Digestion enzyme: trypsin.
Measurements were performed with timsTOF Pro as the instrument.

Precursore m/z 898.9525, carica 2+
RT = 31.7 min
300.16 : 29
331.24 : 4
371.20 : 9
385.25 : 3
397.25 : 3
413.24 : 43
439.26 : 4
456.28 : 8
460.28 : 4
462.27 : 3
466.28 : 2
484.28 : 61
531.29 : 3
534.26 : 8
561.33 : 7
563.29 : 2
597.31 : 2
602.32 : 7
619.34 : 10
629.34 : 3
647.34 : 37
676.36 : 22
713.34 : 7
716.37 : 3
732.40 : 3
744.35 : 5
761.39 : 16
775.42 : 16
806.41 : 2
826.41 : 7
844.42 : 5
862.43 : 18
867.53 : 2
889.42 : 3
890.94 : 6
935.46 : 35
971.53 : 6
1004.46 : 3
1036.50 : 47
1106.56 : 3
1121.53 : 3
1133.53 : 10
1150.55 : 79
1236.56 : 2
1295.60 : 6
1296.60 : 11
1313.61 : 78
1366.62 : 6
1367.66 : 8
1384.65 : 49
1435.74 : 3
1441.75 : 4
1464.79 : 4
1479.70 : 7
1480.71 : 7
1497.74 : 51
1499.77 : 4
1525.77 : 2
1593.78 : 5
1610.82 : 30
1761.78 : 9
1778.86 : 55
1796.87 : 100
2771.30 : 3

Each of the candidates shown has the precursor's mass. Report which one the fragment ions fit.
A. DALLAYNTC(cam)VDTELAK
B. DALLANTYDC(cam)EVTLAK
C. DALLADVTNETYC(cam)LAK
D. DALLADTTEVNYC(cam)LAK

A (DALLAYNTC(cam)VDTELAK). The b and y ions that match come to 20 for A, 10 for B, 8 for C and 8 for D.

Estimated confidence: 90%
Annotated peaks: 300.16 b3 | 331.24 y3 | 385.25 a4 | 413.24 b4 | 456.28 a5 | 460.28 y4 | 484.28 b5 | 561.33 y5 | 629.34 b6-H2O | 647.34 b6 | 676.36 y6 | 744.35 b7-NH3 | 761.39 b7 | 775.42 y7 | 844.42 b8-H2O | 862.43 b8 | 935.46 y8 | 1004.46 b9-H2O | 1036.50 y9 | 1121.53 b10 | 1133.53 y10-NH3 | 1150.55 y10 | 1236.56 b11 | 1295.60 y11-H2O | 1296.60 y11-NH3 | 1313.61 y11 | 1384.65 y12 | 1480.71 y13-NH3 | 1497.74 y13 | 1593.78 y14-NH3 | 1610.82 y14